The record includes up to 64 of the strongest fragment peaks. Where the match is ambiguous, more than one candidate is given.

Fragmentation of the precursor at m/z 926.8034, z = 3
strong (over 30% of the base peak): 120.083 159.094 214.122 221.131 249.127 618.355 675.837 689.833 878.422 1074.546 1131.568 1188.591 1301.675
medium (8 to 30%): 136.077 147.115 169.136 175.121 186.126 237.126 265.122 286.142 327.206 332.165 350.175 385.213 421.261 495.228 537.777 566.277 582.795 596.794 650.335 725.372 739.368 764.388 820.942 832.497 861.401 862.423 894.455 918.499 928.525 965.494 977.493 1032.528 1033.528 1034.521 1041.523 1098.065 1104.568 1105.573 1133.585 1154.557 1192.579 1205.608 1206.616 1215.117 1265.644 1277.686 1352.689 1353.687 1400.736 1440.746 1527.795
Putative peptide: TFTYALDKDHWVIGGPVNNGGDVFR
How sure: secure, 99%
Modified residues: none
Molecular formula: C127H184N34O37
Calculated monoisotopic mass: 2777.3562 Da
Intensity explained: 68%
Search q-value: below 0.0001
Observed mass: 2777.388 Da
Stretches of unproven order: T1-F2, D7-H10, G20-D22, V23-F24
Identified fragments:
* 175.121 = y_1
* 421.261 = y_3
* 650.335 = y_6
* 878.422 = y_8
* 977.493 = y_9
* 1074.546 = y_10
* 537.777 = y_10^2
* 1131.568 = y_11
* 1188.591 = y_12
* 1301.675 = y_13
* 1400.736 = y_14
* 1041.523 = y_19^2
* 1098.065 = y_20^2
* 1133.585 = y_21^2
* 1215.117 = y_22^2
* 1265.644 = y_23^2
* 249.127 = b_2
* 350.175 = b_3
* 1192.579 = b_10
* 596.794 = b_10^2
* 689.833 = b_11^2
* 739.368 = b_12^2
* 861.401 = y_8-NH3
* 1032.528 = y_19-H2O^2
* 1206.616 = y_22-NH3^2
* 332.165 = b_3-H2O
* 495.228 = b_4-H2O
* 221.131 = a_2
* 186.126 = VN-CO internal
* 214.122 = VN internal
* 237.126 = TY-CO internal
* 265.122 = TY internal
* 327.206 = VIGG internal
* 120.083 = imm(F)
* 136.077 = imm(Y)
* 159.094 = imm(W)

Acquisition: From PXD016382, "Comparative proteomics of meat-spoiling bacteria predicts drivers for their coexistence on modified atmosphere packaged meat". Recorded for this sample: material: bacterial cells; medium: meat simulation medium; time: exponential growth phase. Enzymatic digestion was performed using trypsin. The mass spectrometer used was Q Exactive HF-X, with HCD as the fragmentation method.